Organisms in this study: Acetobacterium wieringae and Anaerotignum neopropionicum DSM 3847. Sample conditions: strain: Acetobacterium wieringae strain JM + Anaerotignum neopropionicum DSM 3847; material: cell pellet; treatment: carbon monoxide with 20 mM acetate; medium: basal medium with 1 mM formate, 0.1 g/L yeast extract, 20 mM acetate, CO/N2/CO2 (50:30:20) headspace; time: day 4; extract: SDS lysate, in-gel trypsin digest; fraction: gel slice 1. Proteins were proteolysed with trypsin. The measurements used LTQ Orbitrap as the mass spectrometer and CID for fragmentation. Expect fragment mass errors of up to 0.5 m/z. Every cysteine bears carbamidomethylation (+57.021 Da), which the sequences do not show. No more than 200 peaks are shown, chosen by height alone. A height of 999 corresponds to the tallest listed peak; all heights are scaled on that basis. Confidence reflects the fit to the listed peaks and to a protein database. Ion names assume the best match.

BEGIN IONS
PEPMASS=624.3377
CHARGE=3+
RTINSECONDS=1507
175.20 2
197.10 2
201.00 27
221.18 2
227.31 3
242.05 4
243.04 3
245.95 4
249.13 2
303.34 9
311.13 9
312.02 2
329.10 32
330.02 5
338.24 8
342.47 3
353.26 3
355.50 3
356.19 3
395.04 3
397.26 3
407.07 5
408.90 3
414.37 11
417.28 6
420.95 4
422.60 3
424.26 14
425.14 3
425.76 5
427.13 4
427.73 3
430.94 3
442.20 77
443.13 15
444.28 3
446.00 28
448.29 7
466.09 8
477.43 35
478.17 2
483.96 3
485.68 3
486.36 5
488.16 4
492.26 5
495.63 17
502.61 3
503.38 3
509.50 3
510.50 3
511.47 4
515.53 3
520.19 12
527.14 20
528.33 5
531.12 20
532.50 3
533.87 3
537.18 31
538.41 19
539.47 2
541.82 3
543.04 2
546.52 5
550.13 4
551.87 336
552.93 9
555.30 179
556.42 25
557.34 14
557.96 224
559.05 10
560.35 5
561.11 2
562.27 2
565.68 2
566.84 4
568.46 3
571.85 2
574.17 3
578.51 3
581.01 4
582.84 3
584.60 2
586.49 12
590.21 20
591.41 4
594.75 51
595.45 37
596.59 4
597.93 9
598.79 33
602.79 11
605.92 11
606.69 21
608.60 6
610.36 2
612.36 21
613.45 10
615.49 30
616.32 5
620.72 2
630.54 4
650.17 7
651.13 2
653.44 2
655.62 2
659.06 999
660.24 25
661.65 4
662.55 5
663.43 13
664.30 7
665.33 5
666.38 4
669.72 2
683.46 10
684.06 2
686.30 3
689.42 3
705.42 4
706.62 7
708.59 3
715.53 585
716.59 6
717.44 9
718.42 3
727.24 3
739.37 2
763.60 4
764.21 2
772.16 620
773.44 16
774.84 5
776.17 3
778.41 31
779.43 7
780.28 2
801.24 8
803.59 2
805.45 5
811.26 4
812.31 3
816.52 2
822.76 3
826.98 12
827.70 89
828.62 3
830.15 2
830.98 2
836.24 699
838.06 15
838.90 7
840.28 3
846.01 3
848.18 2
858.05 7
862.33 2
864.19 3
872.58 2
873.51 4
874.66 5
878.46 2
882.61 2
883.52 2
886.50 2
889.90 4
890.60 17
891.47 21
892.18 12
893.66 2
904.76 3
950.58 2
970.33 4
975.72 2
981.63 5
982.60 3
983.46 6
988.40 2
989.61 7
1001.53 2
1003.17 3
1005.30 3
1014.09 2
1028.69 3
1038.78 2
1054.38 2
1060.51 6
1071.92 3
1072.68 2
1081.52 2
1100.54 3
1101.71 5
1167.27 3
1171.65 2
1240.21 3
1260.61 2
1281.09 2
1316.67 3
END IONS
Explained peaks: b2 (201.00); b3 (329.10); b4 (442.20); b4 M+1 (443.13); y14³⁺ (477.43); b5 (555.30); b5 M+1 (556.42); y16³⁺ (557.96); y11²⁺ (594.75); b6 (612.36); b6 M+1 (613.45); y13²⁺ (659.06); y14²⁺ (715.53); y15²⁺ (772.16); y16-NH3²⁺ (827.70); y16²⁺ (836.24)
Suggested sequence: SLQILGAQAVGQDGTEKR
Confidence: almost certain, 99%
Chemical formula: C78H135N25O28; Monoisotopic mass: 1869.9908 Da; Mass error: +0.2 ppm; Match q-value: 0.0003; Precursor neutral mass: 1869.991 Da; Residues the ladder does not order: S1-L2, Q8-R18